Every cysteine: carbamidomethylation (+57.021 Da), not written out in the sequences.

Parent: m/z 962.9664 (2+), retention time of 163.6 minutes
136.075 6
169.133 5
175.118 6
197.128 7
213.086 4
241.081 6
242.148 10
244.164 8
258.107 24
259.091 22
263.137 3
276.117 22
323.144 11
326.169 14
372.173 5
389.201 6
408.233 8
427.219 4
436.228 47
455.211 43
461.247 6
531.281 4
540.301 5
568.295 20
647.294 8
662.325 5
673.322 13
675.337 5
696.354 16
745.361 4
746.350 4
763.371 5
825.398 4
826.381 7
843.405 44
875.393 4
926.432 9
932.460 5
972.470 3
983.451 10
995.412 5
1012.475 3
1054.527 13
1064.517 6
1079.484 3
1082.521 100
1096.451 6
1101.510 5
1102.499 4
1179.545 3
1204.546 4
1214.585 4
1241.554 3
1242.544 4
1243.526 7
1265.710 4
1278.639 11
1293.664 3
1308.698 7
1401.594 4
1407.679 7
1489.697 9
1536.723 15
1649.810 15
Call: HGGAIPETYGVPVEEIQE (prob. 0.99)
Modified residues: none | Calculated mass: 1923.9214 Da | Intensity explained: 77% | Bonds covered: 12 of 17 | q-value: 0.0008 | Observed mass: 1923.918 Da
Annotated peaks:
136.075 Imm-Y
169.133 int. VP-CO
197.128 int. VP
242.148 int. IQ
258.107 y2-H2O+
259.091 y2-NH3+
276.117 y2+
323.144 b4+
326.169 int. PVE
372.173 y3-NH3+
389.201 y3+
408.233 a5+
436.228 b5+
455.211 int. PVEE
568.295 int. PVEEI
662.325 b7+
696.354 int. PVEEIQ
745.361 b8-H2O+
746.350 y6+
763.371 b8+
826.381 y7-NH3+
843.405 y7+
926.432 b9+
983.451 b10+
1054.527 a11+
1064.517 b11-H2O+
1082.521 b11+
1278.639 b13+
1407.679 b14+
1489.697 y13+
1536.723 b15+
1649.810 b16+

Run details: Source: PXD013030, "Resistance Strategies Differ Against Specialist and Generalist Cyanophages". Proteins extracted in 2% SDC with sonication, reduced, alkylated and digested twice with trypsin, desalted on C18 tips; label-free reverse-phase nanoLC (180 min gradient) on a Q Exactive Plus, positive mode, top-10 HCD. Recorded for this sample: organism: Synechococcus; treatment: cyanophage infection. Proteins were proteolysed with trypsin. Frag. method: HCD.